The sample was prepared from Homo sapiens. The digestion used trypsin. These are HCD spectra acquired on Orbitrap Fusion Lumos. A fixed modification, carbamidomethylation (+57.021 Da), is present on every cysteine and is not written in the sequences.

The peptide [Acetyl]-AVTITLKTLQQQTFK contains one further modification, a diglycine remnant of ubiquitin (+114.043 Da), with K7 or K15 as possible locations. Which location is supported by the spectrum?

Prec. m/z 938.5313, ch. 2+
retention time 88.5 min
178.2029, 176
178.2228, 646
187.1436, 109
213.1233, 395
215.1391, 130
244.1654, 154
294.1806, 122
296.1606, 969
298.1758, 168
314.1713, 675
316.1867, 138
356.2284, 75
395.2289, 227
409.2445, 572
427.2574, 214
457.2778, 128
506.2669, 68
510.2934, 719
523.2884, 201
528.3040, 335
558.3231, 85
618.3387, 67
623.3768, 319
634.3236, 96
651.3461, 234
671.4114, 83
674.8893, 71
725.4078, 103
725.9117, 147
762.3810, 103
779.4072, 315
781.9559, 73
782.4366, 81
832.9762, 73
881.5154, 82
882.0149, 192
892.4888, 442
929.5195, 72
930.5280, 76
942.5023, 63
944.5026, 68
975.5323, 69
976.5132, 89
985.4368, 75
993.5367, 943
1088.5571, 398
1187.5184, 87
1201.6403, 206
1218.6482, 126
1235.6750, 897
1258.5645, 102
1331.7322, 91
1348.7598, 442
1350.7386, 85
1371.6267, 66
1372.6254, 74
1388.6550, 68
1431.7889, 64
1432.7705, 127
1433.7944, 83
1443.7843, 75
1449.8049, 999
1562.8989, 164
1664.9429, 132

The signal assigned to y6 at 779.4072, y7 at 892.4888 and y8 at 993.5367 is compatible with K7 and not with K15. The site is K7, that is, [Acetyl]-AVTITLK[GG]TLQQQTFK.

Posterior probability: 0.99
Labelled peaks: 1449.8049: y11, 296.1606: b3-H2O, 993.5367: y8, 1235.6750: y9, 510.2934: b5-H2O, 314.1713: b3, 409.2445: b4-H2O, 892.4888: y7, 1348.7598: y10, 213.1233: b2, 528.3040: b5, 623.3768: b6-H2O, 779.4072: y6, 651.3461: y5, 395.2289: y3, 427.2574: b4, 523.2884: y4, 882.0149: y14^2, 298.1758: internal TIT-H2O, 1562.8989: y12, 725.9117: y11^2+i, 316.1867: internal TIT, 215.1391: internal TI, 457.2778: internal TLK[GG], 1432.7705: y11-NH3, 1218.6482: y9-NH3, 294.1806: y2, 187.1436: internal TI-CO, 725.4078: y11^2, 762.3810: y6-NH3, 634.3236: y5-NH3, 1331.7322: y10-NH3, 976.5132: y8-NH3, 558.3231: internal TLK[GG]T, 356.2284: internal LK[GG], 781.9559: y12^2, 929.5195: precursor-H2O^2, 674.8893: y10^2, 975.5323: y8-H2O, 506.2669: y4-NH3, 618.3387: y9^2, 1431.7889: y11-H2O